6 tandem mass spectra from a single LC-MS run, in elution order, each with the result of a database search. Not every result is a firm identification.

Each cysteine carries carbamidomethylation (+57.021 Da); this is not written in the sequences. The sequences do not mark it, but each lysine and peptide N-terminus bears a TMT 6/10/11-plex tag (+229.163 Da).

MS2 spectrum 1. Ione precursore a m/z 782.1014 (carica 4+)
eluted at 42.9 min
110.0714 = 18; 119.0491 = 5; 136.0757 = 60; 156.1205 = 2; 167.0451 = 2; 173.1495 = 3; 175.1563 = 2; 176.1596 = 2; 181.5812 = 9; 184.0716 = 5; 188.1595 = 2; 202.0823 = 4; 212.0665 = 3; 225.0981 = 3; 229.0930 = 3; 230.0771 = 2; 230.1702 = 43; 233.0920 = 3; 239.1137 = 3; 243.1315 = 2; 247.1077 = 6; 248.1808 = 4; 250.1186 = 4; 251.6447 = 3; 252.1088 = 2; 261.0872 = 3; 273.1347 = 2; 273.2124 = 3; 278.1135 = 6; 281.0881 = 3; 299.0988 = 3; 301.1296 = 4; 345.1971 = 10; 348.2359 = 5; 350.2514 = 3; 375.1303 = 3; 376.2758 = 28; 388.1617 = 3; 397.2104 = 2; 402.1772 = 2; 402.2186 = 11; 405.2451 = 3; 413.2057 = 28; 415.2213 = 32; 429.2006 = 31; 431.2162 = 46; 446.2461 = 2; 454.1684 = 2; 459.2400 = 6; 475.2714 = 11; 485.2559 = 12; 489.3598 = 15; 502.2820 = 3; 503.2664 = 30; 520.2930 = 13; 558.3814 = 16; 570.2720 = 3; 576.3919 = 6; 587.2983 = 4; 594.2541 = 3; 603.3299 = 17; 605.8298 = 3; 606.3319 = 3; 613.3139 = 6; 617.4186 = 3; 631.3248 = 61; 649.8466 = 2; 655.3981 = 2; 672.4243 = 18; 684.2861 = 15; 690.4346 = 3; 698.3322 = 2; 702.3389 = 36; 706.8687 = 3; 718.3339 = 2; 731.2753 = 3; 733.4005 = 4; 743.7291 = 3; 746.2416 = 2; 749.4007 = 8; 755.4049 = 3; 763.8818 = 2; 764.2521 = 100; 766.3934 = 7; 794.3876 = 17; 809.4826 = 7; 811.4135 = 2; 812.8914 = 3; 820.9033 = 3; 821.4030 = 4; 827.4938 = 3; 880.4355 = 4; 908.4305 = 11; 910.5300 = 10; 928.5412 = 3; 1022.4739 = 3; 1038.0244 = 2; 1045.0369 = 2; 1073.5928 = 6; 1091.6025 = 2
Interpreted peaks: y(1) +K 376.2758; y(2) +L 489.3598; y(3) +S 576.3919; y(4) +N 690.4346; y(5) +H 827.4938; y(6) +T 928.5412; y(7) +Y 1091.6025; y(9)^2 +S(+79.97)H 698.3322; b(1) +D 345.1971; b(2) +G 402.2186; b(3) +T 503.2664; b(4) +Q 631.3248; b(5) +Y 794.3876; b(6) +N 908.4305; b(7) +N 1022.4739; y(3)-18 558.3814; y(4)-18 672.4243; y(5)-18 809.4826; y(5)-18^2 405.2451; y(6)-18 910.5300; y(7)-18 1073.5928; y(8)-18^2 605.8298; y(11)-98^2 763.8818; y(12)-98^2 820.9033; b(3)-18 485.2559; b(4)-18 613.3139; a(3) 475.2714; a(4) 603.3299; a(5) 766.3934; a(6) 880.4355; internal NS-18 184.0716; internal NS 202.0823; internal NN 229.0930; internal ND 230.0771; internal TH 239.1137; internal YN-28 250.1186; internal HN 252.1088; internal HY-28 273.1347; internal YN 278.1135; internal HY 301.1296; internal HYT 402.1772; immonium H 110.0714; immonium Y 136.0757; whole tag 230.1702; y(8)-18^2 isotope 606.3319; y(12)-98^2 isotope 821.4030
Top hit: DGTQYNNSNYNDNS(+79.97)HYTHNSLK via the M+1 peak (55%) / DGTQYNNSNYNDNSHYTHNS(+79.97)LK via the M+1 peak (30%) / DGTQYNNSNYNDNSHYT(+79.97)HNSLK via the M+1 peak (15%)
Protein match: Putative E3 ubiquitin-protein ligase protein PFF1365c (PFF1365c, C6KTB7)
Position in protein: 1216-1237

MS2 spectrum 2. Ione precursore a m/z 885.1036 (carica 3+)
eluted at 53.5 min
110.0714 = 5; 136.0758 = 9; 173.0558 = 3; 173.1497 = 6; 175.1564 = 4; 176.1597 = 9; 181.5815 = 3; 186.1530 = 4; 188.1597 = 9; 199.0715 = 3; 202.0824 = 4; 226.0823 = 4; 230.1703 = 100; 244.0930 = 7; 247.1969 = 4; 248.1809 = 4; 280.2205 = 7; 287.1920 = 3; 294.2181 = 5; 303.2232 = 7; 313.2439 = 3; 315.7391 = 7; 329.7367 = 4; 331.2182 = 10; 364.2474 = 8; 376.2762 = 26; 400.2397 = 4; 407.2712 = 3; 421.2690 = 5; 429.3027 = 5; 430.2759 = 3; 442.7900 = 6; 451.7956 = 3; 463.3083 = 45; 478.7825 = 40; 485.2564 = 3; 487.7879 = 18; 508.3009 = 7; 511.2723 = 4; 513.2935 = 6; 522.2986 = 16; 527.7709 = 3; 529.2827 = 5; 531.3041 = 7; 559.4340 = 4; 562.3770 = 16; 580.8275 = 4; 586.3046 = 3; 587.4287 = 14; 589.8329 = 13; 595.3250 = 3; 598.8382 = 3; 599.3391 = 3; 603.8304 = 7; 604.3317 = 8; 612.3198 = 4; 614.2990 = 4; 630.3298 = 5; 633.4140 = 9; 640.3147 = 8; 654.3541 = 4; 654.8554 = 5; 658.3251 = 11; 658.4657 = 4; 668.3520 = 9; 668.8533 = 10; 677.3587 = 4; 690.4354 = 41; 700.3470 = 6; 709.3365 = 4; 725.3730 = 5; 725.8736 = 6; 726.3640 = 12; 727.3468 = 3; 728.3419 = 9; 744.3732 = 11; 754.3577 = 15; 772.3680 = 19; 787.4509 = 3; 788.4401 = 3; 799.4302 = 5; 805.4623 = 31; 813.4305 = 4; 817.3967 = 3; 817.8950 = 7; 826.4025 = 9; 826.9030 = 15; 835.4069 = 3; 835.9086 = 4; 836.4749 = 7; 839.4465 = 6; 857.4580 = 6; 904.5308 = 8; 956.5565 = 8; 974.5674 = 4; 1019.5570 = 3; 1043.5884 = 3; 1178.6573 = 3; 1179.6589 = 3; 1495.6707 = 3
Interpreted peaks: y(1) +K 376.2762; y(2) +S 463.3083; y(3) +V 562.3770; y(4) +A 633.4140; y(5) +G 690.4354; y(6) +N(+0.98) 805.4623; y(7) +V 904.5308; y(8) +D 1019.5570; b(1) +K 587.4287; b(1)^2 294.2181; b(2) +A 658.4657; b(2)^2 329.7367; b(4)^2 +SN 430.2759; b(5) +D 974.5674; b(5)^2 487.7879; b(6)^2 +S 531.3041; b(8)^2 +YE 677.3587; y(6)-18 787.4509; y(6)-17 788.4401; b(3)-18^2 364.2474; b(4)-18^2 421.2690; b(5)-18 956.5565; b(5)-18^2 478.7825; b(6)-18 1043.5884; b(6)-18^2 522.2986; b(7)-18^2 603.8304; b(8)-18^2 668.3520; b(9)-18^2 725.3730; b(11)-98^2 826.4025; a(1) 559.4340; internal N(+0.98)G 173.0558; internal SN 202.0824; internal EN-18 226.0823; internal EN 244.0930; immonium Y 136.0758; whole tag 230.1703; b(7)-18^2 isotope 604.3317; b(8)-18^2 isotope 668.8533; b(9)-18^2 isotope 725.8736; b(11)-98^2 isotope 826.9030
Top hit: KASNDSYENS(+79.97)DVN(+0.98)GAVSK (90%)
Protein match: DnaJ protein, putative (PF3D7_0823800, Q8IB72)
Position in protein: 4-21

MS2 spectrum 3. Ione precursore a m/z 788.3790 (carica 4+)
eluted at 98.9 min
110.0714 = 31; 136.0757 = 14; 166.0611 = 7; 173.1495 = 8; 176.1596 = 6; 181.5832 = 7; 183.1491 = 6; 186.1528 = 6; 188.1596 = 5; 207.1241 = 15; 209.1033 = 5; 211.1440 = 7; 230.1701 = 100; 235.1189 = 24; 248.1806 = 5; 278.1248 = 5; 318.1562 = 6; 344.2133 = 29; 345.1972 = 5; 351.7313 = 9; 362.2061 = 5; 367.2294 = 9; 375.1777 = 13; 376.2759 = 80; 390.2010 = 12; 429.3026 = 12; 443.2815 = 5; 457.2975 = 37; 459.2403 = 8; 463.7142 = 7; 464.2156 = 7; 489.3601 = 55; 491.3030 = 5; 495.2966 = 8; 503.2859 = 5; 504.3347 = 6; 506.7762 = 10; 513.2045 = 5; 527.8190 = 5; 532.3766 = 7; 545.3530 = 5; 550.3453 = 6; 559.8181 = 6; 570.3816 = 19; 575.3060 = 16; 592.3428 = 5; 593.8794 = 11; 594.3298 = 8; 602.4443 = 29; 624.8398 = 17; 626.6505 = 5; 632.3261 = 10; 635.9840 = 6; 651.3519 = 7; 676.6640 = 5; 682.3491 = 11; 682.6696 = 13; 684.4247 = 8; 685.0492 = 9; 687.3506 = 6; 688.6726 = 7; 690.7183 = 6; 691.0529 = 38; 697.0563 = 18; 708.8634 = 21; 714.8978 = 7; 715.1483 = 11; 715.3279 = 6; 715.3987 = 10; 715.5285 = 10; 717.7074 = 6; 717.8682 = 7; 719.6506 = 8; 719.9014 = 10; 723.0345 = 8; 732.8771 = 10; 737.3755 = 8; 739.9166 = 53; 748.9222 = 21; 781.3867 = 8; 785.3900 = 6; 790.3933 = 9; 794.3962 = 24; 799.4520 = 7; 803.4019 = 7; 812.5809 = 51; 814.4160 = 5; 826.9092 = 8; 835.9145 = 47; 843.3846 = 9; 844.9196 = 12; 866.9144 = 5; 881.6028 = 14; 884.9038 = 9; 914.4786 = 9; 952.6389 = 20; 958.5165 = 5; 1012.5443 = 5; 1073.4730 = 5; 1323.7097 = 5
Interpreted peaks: y(1) +K 376.2759; y(2) +I 489.3601; y(3) +I 602.4443; y(4) +L 715.5285; y(5) +P 812.5809; y(11)^2 790.3933; b(1) +C 390.2010; b(2) +I 503.2859; b(3) +E 632.3261; b(4)^2 +K 495.2966; b(5)^2 +E 559.8181; b(10)^2 843.3846; y(6)-98 881.6028; y(7)-98 952.6389; y(8)-98^2 545.3530; y(9)-98^2 593.8794; y(11)-18^2 781.3867; b(7)-98^2 651.3519; b(8)-98^2 708.8634; b(9)-98^2 737.3755; b(10)-98^2 794.3962; b(11)-98^2 884.9038; a(1) 362.2061; immonium H 110.0714; whole tag 230.1701
Top hit: CIEKES(+79.97)NDGNT(+79.97)PHAS(+79.97)PLIIK (98%)
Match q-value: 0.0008
Protein match: AP2 domain transcription factor, putative (PF3D7_0613800, C6KSY0)
Position in protein: 1298-1317

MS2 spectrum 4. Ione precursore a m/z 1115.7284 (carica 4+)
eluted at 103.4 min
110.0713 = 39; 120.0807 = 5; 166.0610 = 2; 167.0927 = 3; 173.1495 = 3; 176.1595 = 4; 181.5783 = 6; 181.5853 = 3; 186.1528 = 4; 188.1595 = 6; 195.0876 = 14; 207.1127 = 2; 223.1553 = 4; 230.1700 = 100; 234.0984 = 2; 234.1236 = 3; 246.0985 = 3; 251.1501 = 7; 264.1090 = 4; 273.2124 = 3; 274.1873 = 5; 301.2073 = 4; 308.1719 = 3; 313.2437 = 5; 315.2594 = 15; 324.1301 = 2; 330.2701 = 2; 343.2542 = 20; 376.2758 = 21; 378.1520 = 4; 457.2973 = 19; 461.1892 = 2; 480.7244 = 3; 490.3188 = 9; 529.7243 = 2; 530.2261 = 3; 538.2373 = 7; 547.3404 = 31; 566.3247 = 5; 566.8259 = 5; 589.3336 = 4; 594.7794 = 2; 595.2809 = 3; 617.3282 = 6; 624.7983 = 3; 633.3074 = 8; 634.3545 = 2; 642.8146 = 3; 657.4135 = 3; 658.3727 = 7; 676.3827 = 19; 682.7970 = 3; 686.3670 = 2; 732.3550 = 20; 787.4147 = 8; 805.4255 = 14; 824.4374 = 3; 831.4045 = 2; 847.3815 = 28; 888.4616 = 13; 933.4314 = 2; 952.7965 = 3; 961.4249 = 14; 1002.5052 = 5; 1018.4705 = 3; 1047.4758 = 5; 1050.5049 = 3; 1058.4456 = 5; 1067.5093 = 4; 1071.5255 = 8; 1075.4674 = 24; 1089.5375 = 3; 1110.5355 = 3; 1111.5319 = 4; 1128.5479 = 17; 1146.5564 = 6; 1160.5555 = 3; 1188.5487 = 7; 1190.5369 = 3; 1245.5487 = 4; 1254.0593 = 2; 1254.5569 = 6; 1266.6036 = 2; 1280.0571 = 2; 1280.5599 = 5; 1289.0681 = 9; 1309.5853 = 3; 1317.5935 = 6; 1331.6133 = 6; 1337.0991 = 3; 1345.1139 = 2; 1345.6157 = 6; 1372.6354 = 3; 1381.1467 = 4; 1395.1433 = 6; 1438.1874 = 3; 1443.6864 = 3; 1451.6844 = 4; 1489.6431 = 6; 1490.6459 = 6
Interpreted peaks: y(1) +K 376.2758; y(2) +N 490.3188; y(3) +G 547.3404; y(4) +E 676.3827; y(5) +E 805.4255; b(1) +I 343.2542; b(2) +N 457.2973; b(3) +C 617.3282; b(4) +D 732.3550; b(5) +D 847.3815; b(6) +N 961.4249; b(7) +N 1075.4674; b(8) +L 1188.5487; b(9) +E 1317.5935; b(11) +GD 1489.6431; y(4)-18 658.3727; y(5)-18 787.4147; y(6)-98 888.4616; y(7)-98 1002.5052; y(8)-98 1089.5375; y(9)-98 1146.5564; b(7)-17 1058.4456; a(1) 315.2594; a(3) 589.3336; a(6) 933.4314; a(7) 1047.4758; a(8) 1160.5555; internal HG-28 167.0927; internal HG 195.0876; internal LH-28 223.1553; internal LH 251.1501; internal LHG 308.1719; immonium H 110.0713; immonium F 120.0807; whole tag 230.1700; b(11) isotope 1490.6459
Top hit: INCDDNNLEGDS(+79.97)FNVANRNDS(+79.97)IVLHGSNT(+79.97)EEGNK (85%) / INCDDNNLEGDS(+79.97)FNVANRNDS(+79.97)IVLHGS(+79.97)NTEEGNK (5%)
Protein match: Uncharacterized protein (PF3D7_0609700, C6KSU4)
Position in protein: 1687-1720

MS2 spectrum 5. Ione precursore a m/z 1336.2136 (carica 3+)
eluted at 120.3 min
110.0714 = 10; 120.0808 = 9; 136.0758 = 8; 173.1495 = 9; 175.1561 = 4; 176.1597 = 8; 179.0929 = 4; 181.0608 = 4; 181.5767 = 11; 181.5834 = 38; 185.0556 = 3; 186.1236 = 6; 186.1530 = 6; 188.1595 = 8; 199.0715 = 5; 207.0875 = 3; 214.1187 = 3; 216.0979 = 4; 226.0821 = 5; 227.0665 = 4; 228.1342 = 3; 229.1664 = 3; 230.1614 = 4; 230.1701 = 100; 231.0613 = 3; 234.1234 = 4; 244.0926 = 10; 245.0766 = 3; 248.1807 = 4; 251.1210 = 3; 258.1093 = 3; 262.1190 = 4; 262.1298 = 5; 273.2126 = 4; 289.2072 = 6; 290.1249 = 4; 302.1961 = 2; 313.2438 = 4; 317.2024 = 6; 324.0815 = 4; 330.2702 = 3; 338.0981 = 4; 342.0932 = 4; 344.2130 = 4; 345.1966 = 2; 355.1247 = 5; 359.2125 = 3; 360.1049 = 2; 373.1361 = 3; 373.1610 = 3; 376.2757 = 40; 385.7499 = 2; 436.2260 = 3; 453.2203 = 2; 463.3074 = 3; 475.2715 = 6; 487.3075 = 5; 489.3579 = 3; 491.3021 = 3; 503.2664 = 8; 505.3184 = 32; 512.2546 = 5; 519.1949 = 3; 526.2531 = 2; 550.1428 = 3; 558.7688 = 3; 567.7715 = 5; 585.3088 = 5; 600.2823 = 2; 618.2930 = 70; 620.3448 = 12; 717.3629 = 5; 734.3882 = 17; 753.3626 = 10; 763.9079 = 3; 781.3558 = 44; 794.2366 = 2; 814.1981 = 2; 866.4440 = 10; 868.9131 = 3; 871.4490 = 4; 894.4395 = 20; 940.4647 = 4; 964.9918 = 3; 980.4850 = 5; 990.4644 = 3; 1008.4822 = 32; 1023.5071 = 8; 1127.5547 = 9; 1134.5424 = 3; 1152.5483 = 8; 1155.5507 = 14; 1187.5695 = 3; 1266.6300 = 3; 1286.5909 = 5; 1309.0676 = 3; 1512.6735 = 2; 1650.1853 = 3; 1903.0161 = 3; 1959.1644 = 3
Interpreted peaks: y(1) +K 376.2757; y(2) +E 505.3184; y(3) +D 620.3448; y(4) +N 734.3882; y(5) +H 871.4490; y(5)^2 436.2260; b(1) +S 317.2024; b(3) +GE 503.2664; b(4) +D 618.2930; b(5) +Y 781.3558; b(6) +I 894.4395; b(7) +N 1008.4822; b(8) +F 1155.5507; b(9) +M 1286.5909; y(2)-18 487.3075; y(4)-17 717.3629; y(6)-98 940.4647; b(4)-18 600.2823; b(7)-18 990.4644; a(1) 289.2072; a(3) 475.2715; a(5) 753.3626; a(6) 866.4440; a(7) 980.4850; a(8) 1127.5547; internal NV-28 186.1236; internal NV 214.1187; internal EN-28 216.0979; internal EN-18 226.0821; internal ED-18 227.0665; internal IN 228.1342; internal DD 231.0613; internal NF-28 234.1234; internal EN 244.0926; internal ED 245.0766; internal NF 262.1190; internal EDD-18 342.0932; internal ENE-18 355.1247; internal EDD 360.1049; internal ENE 373.1361; immonium H 110.0714; immonium F 120.0808; immonium Y 136.0758; whole tag 230.1701
Top hit: SGEDYINFMENEDDANEENVIET(+79.97)S(+79.97)HNDEK via the M+1 peak (80%) / SGEDYINFMEN(+0.98)EDDANEENVIET(+79.97)S(+79.97)HNDEK (5%) / SGEDYINFMENEDDAN(+0.98)EENVIET(+79.97)S(+79.97)HNDEK (5%)
Protein match: Probable ATP-dependent helicase PF08_0048 (PF08_0048, C0H4W3)
Position in protein: 283-311

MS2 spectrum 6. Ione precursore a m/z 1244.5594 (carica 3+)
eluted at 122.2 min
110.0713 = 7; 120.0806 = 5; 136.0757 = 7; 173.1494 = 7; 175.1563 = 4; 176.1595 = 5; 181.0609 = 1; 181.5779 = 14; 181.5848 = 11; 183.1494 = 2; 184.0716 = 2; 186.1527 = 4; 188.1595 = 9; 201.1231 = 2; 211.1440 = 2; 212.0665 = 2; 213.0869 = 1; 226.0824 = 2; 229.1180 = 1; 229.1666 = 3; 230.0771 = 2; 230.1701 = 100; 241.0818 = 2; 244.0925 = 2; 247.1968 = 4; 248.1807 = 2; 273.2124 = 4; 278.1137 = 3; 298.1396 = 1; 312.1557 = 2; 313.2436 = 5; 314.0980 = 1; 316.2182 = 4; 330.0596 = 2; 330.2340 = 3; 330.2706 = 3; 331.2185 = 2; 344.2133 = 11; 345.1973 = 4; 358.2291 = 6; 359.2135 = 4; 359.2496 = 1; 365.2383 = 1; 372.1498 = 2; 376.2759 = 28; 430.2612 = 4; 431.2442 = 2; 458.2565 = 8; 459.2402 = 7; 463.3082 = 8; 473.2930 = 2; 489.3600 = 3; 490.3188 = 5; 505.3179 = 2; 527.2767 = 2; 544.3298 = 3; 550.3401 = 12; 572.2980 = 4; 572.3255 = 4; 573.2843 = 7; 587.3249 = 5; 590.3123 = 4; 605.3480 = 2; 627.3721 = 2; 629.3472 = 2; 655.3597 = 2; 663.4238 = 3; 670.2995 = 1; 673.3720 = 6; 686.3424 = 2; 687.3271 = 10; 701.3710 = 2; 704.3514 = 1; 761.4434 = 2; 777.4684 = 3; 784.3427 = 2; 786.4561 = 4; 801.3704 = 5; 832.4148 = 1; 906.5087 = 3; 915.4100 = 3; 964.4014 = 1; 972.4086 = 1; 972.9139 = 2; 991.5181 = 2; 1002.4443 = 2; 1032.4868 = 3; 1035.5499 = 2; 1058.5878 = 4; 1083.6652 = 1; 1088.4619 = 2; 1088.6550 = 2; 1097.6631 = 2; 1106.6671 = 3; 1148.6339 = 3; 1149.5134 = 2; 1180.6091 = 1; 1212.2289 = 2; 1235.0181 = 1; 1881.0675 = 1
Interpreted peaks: y(1) +K 376.2759; y(2) +S 463.3082; y(3) +S 550.3401; y(4) +I 663.4238; y(5) +N 777.4684; y(6) +E 906.5087; y(7) +E 1035.5499; y(8) +I 1148.6339; b(1) +N 344.2133; b(2) +N(+0.98) 459.2402; b(3) +N 573.2843; b(4) +N 687.3271; b(5) +N 801.3704; b(6) +N 915.4100; y(1)-17 359.2496; b(4)-17 670.2995; b(5)-17 784.3427; a(1) 316.2182; a(2) 431.2442; immonium F 120.0806; immonium Y 136.0757; whole tag 230.1701
Top hit: NN(+0.98)NNNNS(+79.97)FYNMRDDTELTDIEENISSK via the M+1 peak (35%) / NNN(+0.98)NNNS(+79.97)FYNMRDDTELTDIEENISSK via the M+1 peak (25%) / NNNN(+0.98)NNS(+79.97)FYNMRDDTELTDIEENISSK via the M+1 peak (15%) / N(+0.98)NNNNNS(+79.97)FYNMRDDTELTDIEENISSK via the M+1 peak (10%)
Protein match: ABC transporter I family member 1, putative (PF3D7_0319700, O97278)
Position in protein: 1507-1533

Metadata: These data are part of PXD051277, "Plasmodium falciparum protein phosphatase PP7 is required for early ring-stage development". This one is from Plasmodium falciparum 3D7. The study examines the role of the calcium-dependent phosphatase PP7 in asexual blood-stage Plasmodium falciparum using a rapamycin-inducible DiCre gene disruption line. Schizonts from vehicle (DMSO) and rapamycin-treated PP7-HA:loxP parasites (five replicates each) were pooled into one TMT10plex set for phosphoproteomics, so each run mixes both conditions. Sample details: strain: 3D7 DiCre PP7-HA:loxP; material: schizonts (saponin-lysed parasite pellet); medium: RPMI 1640 with Albumax II in human erythrocytes; extract: SMOAC phosphopeptide enrichment, basic reversed-phase fractionation; tmt channels: vehicle (DMSO) vs rapamycin-induced PP7 disruption, 5 each; fraction: fraction 4. The protease used was trypsin. Data were collected with HCD fragmentation on Orbitrap Eclipse.